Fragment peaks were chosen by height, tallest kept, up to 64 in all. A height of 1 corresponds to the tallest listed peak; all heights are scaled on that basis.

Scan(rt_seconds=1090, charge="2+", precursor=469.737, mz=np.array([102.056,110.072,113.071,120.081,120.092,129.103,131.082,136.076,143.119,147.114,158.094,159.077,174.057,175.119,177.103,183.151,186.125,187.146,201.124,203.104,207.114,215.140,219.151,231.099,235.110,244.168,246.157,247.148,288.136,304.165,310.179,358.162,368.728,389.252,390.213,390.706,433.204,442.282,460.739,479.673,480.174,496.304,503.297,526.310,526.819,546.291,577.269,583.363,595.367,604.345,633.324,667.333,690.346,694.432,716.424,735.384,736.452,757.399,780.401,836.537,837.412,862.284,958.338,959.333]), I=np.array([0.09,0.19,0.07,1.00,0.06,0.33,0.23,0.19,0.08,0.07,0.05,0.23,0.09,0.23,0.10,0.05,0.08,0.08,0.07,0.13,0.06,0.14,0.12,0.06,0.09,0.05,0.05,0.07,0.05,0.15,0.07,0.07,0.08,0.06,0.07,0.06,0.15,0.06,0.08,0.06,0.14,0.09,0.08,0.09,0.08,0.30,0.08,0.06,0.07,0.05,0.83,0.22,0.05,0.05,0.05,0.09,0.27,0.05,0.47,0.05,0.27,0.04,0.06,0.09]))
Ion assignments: Imm-E 102.056, Imm-F 120.081, a2 131.082, y1-NH3 158.094, b2 159.077, y1 175.119, internal SL 201.124, internal FS-CO 207.114, internal FS 235.110, b3-H2O 288.136, y2 304.165, y6++ 390.706, y3 433.204, y4 546.291, y5 633.324, y6 780.401, y7 837.412
Sequence: TGFSLEER
P(correct): 99%
Formula: C40H63N11O15
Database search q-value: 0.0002
Source protein: DNA-directed DNA polymerase (DEACI_1974, A0A8S0WPZ3)
Neutral mass: 937.459 Da

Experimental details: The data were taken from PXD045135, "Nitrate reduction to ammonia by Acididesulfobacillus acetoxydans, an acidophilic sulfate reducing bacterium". In terms of species, the sample is from Acididesulfobacillus acetoxydans. The sample: strain: DSM 29876; material: cells; medium: anoxic basal medium with glycerol and yeast extract; time: mid-exponential phase; treatment: nitrate as electron acceptor (20 mM nitrate). Proteolysis: trypsin. These are HCD spectra acquired on Orbitrap Exploris 480.